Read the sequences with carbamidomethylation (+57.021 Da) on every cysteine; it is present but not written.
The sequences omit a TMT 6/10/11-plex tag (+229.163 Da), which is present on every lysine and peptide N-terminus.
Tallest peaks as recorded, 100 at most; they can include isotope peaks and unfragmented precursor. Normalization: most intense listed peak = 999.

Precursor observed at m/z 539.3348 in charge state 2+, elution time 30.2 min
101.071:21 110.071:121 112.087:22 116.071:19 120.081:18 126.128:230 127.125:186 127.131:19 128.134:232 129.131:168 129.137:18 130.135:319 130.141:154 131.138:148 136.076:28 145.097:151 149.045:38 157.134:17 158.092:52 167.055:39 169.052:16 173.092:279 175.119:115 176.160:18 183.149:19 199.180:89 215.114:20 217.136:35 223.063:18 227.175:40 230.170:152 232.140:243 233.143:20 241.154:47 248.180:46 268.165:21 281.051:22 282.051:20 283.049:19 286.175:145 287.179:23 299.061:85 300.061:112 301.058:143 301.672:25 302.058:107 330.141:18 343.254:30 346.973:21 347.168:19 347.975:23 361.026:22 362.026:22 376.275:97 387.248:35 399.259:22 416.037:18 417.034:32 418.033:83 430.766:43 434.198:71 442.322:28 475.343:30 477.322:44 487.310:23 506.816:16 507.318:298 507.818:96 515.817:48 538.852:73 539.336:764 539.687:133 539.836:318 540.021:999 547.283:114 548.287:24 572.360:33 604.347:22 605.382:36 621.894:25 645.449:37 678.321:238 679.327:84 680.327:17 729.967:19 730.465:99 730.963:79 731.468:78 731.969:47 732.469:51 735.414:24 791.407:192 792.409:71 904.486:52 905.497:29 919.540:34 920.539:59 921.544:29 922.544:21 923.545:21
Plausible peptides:
- IVYIQGR, probability 0.90
Modifications: only the fixed ones
Precursor mass error: +0.5 ppm
Matched intensity: 38%
Bonds covered: 5 of 6
Neutral mass: 1076.655 Da
Residues whose order the peaks leave open: I4-Q5
Fragment annotation: immonium Q = 101.071 | immonium R-NH3 = 112.087 | tag reporter = 126.128 | tag reporter = 127.125 | tag reporter = 127.131 | tag reporter = 128.134 | tag reporter = 129.131 | tag reporter = 129.137 | tag reporter = 130.135 | tag reporter = 130.141 | tag reporter = 131.138 | immonium Y = 136.076 | y1-NH3 = 158.092 | y1 = 175.119 | y2-NH3 = 215.114 | tag ion = 230.170 | y2 = 232.140 | y2 M+1 = 233.143 | b1 = 343.254 | b2 = 442.322 | precursor++ = 539.336 | precursor++ M+1 = 539.836 | b3 = 605.382 | y6 = 735.414

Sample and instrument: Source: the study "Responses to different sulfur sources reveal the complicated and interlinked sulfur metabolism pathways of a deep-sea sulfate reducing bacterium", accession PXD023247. Sample organism: Oceanidesulfovibrio marinus. The sample: run type: fraction series; strain: CS1; material: cells. The sample was digested using trypsin. Data were collected with HCD fragmentation on Q Exactive Plus.